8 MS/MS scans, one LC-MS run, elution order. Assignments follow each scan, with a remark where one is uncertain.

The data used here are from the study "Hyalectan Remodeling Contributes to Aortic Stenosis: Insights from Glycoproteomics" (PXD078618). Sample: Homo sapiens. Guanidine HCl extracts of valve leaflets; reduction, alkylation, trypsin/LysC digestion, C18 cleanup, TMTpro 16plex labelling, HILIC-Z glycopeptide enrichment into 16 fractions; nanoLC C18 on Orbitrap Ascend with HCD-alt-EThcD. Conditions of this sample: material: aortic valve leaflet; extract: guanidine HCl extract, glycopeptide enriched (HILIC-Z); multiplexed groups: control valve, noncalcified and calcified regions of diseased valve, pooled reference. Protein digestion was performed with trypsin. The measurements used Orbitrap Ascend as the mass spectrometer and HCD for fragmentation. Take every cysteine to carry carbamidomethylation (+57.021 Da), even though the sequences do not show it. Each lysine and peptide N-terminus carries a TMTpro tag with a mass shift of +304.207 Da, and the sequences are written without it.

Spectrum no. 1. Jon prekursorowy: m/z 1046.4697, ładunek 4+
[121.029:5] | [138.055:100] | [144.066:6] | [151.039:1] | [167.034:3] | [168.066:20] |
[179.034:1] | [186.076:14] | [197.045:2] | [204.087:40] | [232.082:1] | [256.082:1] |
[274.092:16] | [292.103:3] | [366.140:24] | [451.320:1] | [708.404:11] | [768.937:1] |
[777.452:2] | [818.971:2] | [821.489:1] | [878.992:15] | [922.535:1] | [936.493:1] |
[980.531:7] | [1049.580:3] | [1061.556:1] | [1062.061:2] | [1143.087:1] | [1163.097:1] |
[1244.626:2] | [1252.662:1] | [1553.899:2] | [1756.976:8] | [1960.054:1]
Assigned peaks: HexNAc fragment = 138.055, HexNAc fragment = 144.066, HexNAc-2H2O = 168.066, HexNAc-H2O = 186.076, HexNAc = 204.087, HexHexNAc = 366.140, y1+ = 451.320, y3+ = 708.404, Y0++ = 777.452, y4+ = 821.489, Y1++ = 878.992, y5+ = 922.535, Y2++ = 980.531, Y3++ = 1061.556, Y3++ iso1 = 1062.061, Y0+ = 1553.899, Y1+ = 1756.976, Y2+ = 1960.054
Candidate sequences:
1) GGNVTLPCK carrying about 2629 Da of N-glycan of unsettled composition (90%)

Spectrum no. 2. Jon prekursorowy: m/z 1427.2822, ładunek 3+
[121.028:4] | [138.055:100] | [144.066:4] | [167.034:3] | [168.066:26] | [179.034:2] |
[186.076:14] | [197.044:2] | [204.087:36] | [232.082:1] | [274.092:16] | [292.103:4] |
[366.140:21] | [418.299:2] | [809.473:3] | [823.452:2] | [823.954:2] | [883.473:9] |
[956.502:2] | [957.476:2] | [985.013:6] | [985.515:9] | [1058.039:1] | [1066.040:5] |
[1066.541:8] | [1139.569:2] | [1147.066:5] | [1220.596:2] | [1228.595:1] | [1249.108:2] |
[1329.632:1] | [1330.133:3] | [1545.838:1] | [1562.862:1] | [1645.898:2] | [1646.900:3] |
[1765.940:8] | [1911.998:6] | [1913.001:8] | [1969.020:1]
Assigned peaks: HexNAc fragment = 138.055, HexNAc fragment = 144.066, HexNAc-2H2O = 168.066, HexNAc-H2O = 186.076, HexNAc = 204.087, NeuAc-H2O = 274.092, NeuAc = 292.103, HexHexNAc = 366.140, b1+ = 418.299, b4+ = 809.473, Y1++ = 883.473, Y1+Fuc++ = 956.502, Y2++ = 985.013, Y2++ iso1 = 985.515, Y2+Fuc++ = 1058.039, Y3++ = 1066.040, Y3++ iso1 = 1066.541, Y4++ = 1147.066, Y0+ = 1562.862, Y1+ = 1765.940, Y1+Fuc+ = 1911.998, Y1+Fuc+ iso1 = 1913.001, Y2+ = 1969.020
Candidate sequences:
1) LYLDHNN(HexNAc5Hex6Fuc1NeuAc2)LTR selected as M+1 (90%)
Theoretical neutral mass: 4277.8163 Da; Backbone bonds with an ion: 2 of 9; Organism: Homo sapiens

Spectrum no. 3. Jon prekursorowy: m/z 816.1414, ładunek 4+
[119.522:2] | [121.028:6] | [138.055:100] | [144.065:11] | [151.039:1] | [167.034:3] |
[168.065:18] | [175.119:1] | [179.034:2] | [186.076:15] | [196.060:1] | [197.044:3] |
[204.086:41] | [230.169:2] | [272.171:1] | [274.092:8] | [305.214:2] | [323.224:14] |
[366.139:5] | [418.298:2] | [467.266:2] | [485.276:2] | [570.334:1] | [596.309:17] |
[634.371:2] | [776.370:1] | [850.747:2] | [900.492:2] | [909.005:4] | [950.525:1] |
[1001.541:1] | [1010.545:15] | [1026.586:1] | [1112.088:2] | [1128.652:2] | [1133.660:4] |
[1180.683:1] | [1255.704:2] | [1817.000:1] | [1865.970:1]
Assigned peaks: HexNAc fragment = 138.055, HexNAc fragment = 144.065, HexNAc-2H2O = 168.065, y1+ = 175.119, HexNAc-H2O = 186.076, HexNAc = 204.086, y2+ = 272.171, tag ion = 305.214, HexHexNAc = 366.139, b1+ = 418.298, y5+ = 570.334, b3+ = 634.371, Y0++ = 909.005, Y1++ = 1010.545, Y2++ = 1112.088, Y0+ = 1817.000
Candidate sequences:
1) ITDIENGSLANIPR, glycosylated (about 1445 Da of glycan, composition uncertain) (90%)

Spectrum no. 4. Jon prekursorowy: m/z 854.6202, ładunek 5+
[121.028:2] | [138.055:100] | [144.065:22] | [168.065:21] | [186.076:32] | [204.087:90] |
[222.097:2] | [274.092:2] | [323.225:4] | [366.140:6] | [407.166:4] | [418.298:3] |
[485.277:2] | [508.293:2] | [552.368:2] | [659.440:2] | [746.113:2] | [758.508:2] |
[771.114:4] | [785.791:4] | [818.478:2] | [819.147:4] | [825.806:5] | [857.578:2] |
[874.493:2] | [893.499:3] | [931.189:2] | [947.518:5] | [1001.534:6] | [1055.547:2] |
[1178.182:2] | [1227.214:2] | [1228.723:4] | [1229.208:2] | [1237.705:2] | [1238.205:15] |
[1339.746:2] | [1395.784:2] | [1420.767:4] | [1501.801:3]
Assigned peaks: none made
Candidate sequences: no peptide assigned

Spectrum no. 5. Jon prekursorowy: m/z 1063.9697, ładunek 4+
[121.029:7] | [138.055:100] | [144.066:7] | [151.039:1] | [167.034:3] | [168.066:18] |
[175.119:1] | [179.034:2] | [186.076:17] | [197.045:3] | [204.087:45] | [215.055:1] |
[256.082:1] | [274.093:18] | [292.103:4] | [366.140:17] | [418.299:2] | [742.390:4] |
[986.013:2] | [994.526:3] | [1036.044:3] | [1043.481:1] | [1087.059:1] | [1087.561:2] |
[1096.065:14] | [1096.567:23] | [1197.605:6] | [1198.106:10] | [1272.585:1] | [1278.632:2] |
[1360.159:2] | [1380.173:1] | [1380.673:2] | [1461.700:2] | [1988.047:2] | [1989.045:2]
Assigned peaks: HexNAc fragment = 138.055, HexNAc fragment = 144.066, HexNAc-2H2O = 168.066, y1+ = 175.119, HexNAc-H2O = 186.076, HexNAc = 204.087, HexHexNAc = 366.140, b1+ = 418.299, y5+ = 742.390, Y0++ = 994.526, y8+ = 1043.481, Y1++ = 1096.065, Y1++ iso1 = 1096.567, Y2++ = 1197.605, Y2++ iso1 = 1198.106, y10+ = 1272.585, Y3++ = 1278.632, Y0+ = 1988.047, Y0+ iso1 = 1989.045
Candidate sequences:
1) LANLTQGEDQYYLR carrying about 2264 Da of N-glycan of unsettled composition, taking the precursor as the M+1 isotope peak (90%)

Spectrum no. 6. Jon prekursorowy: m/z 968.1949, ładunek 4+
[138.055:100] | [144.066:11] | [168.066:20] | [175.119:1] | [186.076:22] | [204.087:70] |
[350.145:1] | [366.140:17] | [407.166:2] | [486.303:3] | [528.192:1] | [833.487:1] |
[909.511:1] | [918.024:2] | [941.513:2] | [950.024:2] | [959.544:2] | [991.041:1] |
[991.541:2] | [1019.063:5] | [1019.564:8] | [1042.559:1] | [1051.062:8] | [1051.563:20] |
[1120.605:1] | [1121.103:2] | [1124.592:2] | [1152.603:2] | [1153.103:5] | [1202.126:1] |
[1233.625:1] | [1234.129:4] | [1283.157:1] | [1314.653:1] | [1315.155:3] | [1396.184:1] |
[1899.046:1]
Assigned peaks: HexNAc fragment = 138.055, HexNAc fragment = 144.066, HexNAc-2H2O = 168.066, y1+ = 175.119, HexNAc-H2O = 186.076, HexNAc = 204.087, HexHexNAc = 366.140, y4+ = 486.303, Hex2HexNAc = 528.192, y7+ = 833.487, Y1++ = 1051.062, a8+ = 1124.592, b8+ = 1152.603, Y3++ = 1233.625, Y4++ = 1314.653, Y4++ iso1 = 1315.155
Candidate sequences:
1) M(ox)IENGSLSFLPTLR with an N-glycan of about 1972 Da, composition not settled (90%)

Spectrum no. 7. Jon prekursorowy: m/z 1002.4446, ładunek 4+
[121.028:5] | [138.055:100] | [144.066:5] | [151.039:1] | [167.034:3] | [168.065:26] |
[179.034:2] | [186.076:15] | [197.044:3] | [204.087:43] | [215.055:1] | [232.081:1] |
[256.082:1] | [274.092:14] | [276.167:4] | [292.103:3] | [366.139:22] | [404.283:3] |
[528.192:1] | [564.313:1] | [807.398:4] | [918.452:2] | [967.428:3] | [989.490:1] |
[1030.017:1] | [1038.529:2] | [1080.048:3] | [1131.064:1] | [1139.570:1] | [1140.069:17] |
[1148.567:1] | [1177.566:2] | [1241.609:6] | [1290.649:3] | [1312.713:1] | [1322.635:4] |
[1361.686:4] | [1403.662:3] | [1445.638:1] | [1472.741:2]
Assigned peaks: HexNAc fragment = 138.055, HexNAc fragment = 144.066, HexNAc-2H2O = 168.065, HexNAc-H2O = 186.076, HexNAc = 204.087, y2+ = 276.167, HexHexNAc = 366.139, b1+ = 404.283, Hex2HexNAc = 528.192, b2+ = 564.313, b4+ = 807.398, b5+ = 967.428, Y0++ = 1038.529, Y1++ = 1140.069, b7+ = 1177.566, Y2++ = 1241.609, b8+ = 1290.649, Y3++ = 1322.635, b9+ = 1361.686, Y4++ = 1403.662
Candidate sequences:
1) VCQDCPLLAPLNDTR carrying about 1931 Da of N-glycan of unsettled composition (90%)

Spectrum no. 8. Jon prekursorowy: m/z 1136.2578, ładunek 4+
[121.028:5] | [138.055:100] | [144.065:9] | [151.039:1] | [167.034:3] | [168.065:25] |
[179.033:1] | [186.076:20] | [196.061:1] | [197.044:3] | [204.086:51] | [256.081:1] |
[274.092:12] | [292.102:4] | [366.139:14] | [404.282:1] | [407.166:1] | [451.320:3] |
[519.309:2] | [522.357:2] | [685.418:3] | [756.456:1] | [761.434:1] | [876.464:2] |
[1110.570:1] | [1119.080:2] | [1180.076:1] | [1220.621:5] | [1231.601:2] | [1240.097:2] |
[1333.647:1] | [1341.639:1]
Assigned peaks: HexNAc fragment = 138.055, HexNAc fragment = 144.065, HexNAc-2H2O = 168.065, HexNAc-H2O = 186.076, HexNAc = 204.086, HexHexNAc = 366.139, b1+ = 404.282, y1+ = 451.320, b2+ = 519.309, y2+ = 522.357, y3+ = 685.418, y4+ = 756.456, b4+ = 761.434, b5+ = 876.464, Y0++ = 1119.080, Y1++ = 1220.621
Candidate sequences:
1) VDLEDFENNTAYAK plus an N-glycan near 2305 Da; its composition is open (90%)